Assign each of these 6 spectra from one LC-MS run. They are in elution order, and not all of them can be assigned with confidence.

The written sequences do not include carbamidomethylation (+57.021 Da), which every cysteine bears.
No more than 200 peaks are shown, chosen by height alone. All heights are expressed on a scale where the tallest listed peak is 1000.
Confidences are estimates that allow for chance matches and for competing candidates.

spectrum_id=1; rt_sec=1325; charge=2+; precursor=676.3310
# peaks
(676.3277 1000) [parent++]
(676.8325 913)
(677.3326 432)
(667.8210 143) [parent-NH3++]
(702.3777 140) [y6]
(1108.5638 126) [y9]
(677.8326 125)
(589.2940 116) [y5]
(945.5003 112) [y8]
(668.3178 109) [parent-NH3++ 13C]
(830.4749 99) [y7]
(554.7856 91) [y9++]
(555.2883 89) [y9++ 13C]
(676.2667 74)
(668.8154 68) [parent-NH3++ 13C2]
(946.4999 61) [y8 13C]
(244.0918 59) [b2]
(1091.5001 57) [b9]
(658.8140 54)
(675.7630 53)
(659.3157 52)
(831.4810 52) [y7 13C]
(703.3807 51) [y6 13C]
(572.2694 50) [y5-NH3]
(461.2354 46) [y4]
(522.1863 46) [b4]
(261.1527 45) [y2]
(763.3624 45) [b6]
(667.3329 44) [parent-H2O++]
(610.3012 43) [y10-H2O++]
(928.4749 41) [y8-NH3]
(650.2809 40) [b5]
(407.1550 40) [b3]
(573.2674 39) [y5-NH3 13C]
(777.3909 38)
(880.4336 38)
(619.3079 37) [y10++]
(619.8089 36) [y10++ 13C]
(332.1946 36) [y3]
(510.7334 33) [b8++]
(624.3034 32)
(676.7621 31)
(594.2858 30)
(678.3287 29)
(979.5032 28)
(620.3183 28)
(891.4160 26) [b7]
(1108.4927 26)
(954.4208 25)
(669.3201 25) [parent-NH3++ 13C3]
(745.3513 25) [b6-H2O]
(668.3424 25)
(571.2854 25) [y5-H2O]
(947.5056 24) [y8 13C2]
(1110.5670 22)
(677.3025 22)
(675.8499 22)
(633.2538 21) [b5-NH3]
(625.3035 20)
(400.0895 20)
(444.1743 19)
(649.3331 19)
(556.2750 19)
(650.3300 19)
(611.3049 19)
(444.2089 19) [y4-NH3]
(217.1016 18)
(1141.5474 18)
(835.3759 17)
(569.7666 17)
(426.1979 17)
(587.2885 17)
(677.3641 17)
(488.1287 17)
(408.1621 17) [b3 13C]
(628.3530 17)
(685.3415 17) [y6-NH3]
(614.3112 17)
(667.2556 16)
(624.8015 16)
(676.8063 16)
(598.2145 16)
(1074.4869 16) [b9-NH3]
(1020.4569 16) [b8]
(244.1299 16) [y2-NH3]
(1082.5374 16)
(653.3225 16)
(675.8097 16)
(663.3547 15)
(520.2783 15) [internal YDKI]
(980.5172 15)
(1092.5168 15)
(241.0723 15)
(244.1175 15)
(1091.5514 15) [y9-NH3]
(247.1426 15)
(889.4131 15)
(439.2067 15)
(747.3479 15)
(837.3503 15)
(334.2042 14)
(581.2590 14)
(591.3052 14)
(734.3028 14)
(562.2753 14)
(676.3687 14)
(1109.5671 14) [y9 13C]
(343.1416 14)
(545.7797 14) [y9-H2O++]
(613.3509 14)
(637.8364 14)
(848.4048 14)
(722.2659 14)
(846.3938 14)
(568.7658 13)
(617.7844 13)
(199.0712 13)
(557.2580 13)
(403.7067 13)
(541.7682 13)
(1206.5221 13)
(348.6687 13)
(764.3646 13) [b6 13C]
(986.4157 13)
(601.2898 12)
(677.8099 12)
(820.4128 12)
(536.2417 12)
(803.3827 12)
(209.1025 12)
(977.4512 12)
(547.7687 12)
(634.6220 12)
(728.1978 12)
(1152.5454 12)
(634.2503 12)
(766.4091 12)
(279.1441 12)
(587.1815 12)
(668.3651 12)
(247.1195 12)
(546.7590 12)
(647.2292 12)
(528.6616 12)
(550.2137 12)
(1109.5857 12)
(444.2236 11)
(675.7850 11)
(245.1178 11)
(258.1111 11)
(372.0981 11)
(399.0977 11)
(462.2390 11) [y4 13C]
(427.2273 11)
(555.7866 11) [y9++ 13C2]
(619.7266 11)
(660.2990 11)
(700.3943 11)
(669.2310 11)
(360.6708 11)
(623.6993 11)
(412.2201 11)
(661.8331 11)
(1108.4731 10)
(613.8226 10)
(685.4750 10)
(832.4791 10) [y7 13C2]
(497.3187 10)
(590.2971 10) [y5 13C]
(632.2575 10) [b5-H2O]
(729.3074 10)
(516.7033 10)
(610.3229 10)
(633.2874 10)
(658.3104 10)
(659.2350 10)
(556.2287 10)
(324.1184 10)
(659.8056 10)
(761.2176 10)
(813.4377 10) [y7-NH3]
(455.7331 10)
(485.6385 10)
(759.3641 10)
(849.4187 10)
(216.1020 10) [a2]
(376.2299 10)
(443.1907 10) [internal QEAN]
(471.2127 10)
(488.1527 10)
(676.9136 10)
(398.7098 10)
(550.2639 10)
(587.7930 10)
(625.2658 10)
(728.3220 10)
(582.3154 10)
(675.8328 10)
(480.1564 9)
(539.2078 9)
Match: NEYDKIQEANK
Confidence: 99%
Also possible: none found
Theoretical neutral mass: 1350.6416 Da
Precursor mass error: +4.4 ppm
Intensity explained: 48%
Measured neutral mass: 1350.647 Da

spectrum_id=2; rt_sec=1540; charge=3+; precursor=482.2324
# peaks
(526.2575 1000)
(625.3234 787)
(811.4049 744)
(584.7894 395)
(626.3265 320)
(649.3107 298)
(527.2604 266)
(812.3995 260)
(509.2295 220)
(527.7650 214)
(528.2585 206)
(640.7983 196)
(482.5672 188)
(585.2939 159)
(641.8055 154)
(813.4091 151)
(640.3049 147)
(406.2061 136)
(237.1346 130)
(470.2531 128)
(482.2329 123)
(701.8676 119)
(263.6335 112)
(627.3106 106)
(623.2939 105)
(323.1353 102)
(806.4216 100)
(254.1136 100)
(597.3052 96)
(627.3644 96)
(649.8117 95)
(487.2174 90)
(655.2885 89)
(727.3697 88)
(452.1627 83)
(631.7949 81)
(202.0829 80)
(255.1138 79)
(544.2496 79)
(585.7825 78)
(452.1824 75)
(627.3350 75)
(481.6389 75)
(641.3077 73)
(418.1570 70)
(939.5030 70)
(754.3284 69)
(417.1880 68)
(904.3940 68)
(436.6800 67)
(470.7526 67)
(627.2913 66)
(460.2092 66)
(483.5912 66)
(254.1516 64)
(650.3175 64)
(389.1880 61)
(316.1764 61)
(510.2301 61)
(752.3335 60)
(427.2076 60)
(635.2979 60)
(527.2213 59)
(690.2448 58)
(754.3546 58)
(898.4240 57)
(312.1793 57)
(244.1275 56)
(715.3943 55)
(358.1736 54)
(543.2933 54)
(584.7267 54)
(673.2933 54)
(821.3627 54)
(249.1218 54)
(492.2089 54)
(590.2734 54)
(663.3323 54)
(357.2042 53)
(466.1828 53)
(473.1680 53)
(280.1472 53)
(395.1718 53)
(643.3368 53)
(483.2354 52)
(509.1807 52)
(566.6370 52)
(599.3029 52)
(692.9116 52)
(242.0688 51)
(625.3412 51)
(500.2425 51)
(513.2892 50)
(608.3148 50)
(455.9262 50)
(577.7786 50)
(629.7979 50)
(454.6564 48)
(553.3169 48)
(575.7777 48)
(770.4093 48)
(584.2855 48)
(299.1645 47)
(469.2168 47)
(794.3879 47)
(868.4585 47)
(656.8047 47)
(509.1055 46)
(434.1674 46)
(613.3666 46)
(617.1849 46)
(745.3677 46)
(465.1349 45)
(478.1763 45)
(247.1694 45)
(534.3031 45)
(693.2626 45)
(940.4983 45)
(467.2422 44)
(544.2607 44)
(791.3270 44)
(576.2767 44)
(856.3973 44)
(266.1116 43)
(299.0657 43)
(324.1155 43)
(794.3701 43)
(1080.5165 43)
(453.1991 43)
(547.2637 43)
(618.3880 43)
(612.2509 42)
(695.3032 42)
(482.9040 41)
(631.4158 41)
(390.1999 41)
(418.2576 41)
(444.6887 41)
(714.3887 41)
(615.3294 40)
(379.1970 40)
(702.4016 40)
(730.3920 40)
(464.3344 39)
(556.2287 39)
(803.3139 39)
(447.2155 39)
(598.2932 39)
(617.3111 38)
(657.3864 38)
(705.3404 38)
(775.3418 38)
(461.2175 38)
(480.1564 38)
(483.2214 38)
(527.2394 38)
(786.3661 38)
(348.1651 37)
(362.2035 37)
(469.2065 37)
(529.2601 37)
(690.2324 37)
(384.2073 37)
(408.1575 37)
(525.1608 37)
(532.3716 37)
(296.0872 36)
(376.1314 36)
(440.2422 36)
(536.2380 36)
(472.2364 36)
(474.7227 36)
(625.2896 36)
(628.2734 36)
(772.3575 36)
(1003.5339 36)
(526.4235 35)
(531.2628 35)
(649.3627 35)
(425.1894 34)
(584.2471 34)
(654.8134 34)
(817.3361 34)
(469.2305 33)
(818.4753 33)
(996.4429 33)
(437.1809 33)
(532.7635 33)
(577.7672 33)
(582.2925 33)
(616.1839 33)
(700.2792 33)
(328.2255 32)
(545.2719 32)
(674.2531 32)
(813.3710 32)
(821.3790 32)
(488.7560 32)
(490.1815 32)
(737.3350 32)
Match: unknown
Measured neutral mass: 1443.675 Da

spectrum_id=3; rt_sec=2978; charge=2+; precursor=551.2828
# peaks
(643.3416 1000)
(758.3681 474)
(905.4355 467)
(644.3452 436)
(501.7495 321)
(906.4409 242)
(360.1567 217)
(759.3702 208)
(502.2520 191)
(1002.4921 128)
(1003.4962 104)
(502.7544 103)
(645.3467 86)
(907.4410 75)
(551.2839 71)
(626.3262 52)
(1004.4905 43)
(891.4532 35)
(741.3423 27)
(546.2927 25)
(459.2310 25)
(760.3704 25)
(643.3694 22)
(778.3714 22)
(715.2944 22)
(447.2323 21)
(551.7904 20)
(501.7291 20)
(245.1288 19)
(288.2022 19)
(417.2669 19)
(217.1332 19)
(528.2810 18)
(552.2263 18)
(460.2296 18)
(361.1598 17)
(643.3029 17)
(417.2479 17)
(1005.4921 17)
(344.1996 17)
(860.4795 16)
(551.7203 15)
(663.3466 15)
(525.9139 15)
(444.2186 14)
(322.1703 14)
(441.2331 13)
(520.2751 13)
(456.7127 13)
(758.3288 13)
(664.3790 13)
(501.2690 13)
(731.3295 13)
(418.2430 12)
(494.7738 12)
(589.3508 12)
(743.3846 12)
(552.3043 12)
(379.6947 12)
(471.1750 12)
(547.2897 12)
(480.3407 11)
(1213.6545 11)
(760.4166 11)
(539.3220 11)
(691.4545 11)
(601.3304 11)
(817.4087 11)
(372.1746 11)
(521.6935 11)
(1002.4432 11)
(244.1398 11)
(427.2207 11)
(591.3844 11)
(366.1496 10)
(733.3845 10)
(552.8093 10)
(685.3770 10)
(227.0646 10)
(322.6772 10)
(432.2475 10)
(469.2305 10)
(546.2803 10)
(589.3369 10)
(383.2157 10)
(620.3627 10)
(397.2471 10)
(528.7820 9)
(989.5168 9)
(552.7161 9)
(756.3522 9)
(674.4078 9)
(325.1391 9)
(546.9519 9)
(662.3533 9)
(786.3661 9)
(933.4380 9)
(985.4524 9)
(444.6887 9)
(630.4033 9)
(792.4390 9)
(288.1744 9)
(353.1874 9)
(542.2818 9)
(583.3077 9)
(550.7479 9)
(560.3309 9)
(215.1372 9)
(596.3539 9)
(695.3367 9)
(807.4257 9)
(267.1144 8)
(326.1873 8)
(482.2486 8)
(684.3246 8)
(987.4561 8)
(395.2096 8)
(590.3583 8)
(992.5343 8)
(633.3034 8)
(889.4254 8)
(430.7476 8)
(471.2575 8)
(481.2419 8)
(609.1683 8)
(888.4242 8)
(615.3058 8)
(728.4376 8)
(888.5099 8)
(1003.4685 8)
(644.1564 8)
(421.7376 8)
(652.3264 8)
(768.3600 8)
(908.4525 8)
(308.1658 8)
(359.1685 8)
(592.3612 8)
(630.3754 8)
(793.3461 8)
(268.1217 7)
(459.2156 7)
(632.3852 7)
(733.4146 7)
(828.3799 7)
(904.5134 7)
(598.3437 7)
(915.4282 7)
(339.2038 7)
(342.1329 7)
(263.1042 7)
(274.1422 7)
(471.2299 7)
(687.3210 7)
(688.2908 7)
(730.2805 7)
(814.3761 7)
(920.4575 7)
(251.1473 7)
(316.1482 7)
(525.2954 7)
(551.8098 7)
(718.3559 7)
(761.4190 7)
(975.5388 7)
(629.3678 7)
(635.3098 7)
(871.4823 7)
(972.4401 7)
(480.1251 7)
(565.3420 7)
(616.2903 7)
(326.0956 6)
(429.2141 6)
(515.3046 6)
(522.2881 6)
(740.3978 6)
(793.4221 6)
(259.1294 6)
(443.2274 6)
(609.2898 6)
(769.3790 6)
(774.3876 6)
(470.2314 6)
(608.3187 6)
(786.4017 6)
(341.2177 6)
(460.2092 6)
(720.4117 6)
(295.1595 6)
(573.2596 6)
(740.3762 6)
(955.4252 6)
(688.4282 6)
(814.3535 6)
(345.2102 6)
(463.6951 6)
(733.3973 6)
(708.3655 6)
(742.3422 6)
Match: not identified
Measured neutral mass: 1100.551 Da

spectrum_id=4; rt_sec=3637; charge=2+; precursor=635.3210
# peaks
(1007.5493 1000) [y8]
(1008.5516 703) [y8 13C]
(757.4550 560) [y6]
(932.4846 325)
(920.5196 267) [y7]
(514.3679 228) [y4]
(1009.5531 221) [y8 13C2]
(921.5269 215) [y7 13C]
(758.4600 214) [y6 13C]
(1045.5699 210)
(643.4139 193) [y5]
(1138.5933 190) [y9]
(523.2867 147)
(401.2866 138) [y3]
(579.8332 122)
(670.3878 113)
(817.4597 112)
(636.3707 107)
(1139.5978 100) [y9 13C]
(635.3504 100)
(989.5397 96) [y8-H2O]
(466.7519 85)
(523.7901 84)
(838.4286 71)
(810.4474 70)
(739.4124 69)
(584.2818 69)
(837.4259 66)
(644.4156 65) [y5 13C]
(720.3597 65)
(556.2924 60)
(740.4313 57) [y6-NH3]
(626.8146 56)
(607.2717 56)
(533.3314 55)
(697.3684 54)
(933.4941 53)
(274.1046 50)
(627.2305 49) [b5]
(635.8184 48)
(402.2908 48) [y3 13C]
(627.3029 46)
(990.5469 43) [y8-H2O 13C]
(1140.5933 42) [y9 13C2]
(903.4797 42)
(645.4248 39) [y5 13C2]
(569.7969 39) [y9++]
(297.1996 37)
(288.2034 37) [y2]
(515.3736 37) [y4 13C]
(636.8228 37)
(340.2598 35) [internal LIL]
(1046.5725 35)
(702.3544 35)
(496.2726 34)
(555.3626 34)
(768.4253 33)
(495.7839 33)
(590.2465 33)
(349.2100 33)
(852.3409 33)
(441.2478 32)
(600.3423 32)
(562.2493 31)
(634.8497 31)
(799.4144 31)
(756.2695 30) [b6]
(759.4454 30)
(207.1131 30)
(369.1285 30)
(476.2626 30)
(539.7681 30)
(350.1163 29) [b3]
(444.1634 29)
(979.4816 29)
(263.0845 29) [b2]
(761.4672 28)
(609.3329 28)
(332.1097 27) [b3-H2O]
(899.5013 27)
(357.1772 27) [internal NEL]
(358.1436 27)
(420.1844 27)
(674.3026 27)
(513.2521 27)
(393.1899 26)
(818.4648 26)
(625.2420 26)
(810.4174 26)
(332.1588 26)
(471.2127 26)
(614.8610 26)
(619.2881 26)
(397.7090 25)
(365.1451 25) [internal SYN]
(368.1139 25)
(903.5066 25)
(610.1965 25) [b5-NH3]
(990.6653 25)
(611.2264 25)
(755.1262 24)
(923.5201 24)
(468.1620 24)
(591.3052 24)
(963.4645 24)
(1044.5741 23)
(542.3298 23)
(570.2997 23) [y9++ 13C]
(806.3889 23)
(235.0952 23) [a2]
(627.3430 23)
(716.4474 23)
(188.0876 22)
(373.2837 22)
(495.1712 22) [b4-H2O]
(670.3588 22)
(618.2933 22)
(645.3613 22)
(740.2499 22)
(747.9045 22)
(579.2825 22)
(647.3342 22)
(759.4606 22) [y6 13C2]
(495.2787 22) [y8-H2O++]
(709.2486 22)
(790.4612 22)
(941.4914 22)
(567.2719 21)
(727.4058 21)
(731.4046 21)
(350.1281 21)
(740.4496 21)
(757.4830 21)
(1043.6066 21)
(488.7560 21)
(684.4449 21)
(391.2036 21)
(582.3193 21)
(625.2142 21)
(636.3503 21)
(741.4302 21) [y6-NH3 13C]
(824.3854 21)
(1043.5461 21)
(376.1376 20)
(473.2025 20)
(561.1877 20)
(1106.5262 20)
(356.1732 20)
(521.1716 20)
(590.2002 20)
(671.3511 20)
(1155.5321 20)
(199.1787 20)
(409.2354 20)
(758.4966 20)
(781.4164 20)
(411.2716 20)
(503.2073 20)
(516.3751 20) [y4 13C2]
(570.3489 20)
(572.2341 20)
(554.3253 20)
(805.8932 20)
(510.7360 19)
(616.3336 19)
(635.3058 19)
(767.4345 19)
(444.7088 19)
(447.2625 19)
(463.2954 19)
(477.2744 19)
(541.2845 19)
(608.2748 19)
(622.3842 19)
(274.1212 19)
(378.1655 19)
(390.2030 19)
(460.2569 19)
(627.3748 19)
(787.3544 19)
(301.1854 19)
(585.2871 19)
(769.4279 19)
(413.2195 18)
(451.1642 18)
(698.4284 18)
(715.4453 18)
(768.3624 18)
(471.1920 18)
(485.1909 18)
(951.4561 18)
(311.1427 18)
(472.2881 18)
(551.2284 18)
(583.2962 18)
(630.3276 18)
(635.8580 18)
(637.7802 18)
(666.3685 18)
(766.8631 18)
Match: MMSYNELILR
Confidence: 99%
Also possible: none found
Theoretical neutral mass: 1268.6257 Da
Precursor mass error: +1.4 ppm
Intensity explained: 48%
Measured neutral mass: 1268.627 Da

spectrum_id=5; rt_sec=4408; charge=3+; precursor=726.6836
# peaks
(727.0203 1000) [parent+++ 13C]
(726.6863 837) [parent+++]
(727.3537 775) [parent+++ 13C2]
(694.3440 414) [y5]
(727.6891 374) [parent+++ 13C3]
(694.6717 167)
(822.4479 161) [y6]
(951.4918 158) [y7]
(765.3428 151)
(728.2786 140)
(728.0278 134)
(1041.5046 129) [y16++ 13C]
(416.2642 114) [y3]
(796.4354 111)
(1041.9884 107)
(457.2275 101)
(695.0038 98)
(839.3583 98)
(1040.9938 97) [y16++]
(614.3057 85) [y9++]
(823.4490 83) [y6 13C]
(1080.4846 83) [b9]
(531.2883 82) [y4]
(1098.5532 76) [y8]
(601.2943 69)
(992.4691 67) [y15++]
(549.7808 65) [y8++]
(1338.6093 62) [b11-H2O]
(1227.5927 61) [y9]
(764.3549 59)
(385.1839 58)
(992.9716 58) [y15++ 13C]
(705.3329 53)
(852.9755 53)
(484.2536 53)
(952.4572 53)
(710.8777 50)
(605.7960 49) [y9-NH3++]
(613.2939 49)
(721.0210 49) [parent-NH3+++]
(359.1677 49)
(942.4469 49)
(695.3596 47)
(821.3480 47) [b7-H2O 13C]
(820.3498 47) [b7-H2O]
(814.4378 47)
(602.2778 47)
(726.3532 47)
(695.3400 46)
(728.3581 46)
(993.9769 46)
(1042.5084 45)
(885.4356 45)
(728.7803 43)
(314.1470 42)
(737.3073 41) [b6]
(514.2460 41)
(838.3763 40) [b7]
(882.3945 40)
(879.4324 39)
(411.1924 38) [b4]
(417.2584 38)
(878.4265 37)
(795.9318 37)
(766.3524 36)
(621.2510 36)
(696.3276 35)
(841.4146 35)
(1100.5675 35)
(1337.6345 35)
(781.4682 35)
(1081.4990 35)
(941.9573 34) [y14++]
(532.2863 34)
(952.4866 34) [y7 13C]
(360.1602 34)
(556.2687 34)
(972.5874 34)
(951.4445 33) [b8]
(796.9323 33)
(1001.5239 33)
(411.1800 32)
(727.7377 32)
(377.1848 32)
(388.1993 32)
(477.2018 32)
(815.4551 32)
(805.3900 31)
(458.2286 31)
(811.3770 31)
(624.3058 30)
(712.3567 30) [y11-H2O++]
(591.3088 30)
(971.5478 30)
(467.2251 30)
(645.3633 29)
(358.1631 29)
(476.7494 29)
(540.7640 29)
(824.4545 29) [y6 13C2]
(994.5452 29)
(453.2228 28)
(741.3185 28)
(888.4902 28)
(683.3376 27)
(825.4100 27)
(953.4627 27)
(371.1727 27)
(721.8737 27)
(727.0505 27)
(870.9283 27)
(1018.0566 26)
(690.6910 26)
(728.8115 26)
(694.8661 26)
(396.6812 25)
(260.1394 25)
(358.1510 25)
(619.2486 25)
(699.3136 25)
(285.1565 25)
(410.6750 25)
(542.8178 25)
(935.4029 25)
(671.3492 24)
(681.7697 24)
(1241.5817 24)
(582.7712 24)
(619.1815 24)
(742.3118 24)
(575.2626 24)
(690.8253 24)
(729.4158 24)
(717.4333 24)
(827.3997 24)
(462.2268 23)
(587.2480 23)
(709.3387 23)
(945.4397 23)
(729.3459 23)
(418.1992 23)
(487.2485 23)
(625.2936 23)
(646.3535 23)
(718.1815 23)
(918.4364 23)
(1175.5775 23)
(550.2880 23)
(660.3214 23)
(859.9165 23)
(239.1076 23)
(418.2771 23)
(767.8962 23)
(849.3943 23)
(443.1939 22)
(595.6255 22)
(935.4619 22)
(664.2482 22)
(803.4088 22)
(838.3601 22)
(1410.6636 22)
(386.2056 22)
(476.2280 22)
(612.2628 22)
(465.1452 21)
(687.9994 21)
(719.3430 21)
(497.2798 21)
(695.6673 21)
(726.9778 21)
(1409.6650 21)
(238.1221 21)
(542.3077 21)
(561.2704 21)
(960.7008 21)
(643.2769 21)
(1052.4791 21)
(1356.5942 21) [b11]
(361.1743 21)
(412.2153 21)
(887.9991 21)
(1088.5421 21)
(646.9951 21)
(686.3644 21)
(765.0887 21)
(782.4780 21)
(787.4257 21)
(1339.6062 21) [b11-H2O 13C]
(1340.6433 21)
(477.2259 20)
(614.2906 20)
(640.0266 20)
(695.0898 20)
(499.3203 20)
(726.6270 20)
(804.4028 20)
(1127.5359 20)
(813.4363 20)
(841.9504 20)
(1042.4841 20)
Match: PPTDYYTLEFEKYDQIR
Confidence: 99%
Also possible: none found
Theoretical neutral mass: 2177.0317 Da
Precursor mass error: -1.3 ppm
Intensity explained: 48%
From protein: Uncharacterized protein (EDS130_LOCUS8764, A0A816GGE3)
Measured neutral mass: 2177.029 Da

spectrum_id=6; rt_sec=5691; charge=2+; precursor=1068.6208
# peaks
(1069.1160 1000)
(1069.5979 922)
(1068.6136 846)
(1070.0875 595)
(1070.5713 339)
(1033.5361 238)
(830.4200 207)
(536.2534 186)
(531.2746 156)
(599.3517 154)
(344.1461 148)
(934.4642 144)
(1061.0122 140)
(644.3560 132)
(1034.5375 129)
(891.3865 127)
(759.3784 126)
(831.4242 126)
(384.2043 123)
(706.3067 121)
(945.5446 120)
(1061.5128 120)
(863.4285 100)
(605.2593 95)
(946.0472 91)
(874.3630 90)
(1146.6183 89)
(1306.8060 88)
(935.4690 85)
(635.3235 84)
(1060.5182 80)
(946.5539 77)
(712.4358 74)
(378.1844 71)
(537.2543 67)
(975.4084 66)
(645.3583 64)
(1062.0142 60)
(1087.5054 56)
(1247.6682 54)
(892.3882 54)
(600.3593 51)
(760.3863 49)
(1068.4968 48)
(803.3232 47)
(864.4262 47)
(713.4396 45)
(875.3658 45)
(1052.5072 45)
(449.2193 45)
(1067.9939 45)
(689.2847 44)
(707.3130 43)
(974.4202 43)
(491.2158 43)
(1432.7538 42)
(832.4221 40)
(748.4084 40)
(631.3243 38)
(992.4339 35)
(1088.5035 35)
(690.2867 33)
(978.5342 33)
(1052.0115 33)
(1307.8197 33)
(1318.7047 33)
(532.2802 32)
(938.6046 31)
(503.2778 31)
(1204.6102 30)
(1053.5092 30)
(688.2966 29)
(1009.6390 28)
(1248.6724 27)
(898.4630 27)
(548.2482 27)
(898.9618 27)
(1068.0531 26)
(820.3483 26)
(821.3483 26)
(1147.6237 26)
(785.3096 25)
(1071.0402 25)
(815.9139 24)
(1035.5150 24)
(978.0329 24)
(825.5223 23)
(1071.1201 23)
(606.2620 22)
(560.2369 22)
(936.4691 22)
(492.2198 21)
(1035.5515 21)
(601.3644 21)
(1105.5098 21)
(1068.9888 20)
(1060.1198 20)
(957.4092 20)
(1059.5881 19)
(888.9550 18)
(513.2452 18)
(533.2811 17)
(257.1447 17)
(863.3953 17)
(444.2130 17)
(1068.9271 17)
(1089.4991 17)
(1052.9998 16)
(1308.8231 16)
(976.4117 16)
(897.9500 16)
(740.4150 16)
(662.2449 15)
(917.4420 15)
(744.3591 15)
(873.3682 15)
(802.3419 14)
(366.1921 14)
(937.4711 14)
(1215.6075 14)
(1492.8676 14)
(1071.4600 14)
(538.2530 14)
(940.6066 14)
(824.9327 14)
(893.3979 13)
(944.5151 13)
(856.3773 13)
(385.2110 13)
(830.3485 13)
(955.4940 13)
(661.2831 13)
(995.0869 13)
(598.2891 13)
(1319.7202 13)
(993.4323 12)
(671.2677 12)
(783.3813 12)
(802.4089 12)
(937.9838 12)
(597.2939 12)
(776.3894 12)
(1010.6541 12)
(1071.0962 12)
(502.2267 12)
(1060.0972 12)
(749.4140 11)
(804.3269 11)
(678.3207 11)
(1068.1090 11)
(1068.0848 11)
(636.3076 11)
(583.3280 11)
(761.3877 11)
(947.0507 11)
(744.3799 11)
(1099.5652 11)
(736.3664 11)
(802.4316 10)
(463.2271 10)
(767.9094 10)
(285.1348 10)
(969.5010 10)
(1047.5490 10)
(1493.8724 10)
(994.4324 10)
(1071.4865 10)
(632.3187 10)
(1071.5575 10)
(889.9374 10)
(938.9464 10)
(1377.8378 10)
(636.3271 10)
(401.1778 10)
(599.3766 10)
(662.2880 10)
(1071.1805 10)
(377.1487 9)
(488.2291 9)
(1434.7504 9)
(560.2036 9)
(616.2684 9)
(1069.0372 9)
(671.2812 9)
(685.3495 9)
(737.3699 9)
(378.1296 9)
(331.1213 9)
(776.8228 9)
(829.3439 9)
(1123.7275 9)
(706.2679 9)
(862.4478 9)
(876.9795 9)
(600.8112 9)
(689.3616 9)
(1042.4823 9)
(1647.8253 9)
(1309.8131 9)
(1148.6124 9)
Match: none found
Measured neutral mass: 2135.227 Da

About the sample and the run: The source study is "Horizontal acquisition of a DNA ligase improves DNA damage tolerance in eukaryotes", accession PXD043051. Sample organism: Adineta vaga. Sample details: material: whole animal soluble protein extract. The proteins underwent trypsin digestion. The spectra were recorded on timsTOF Pro.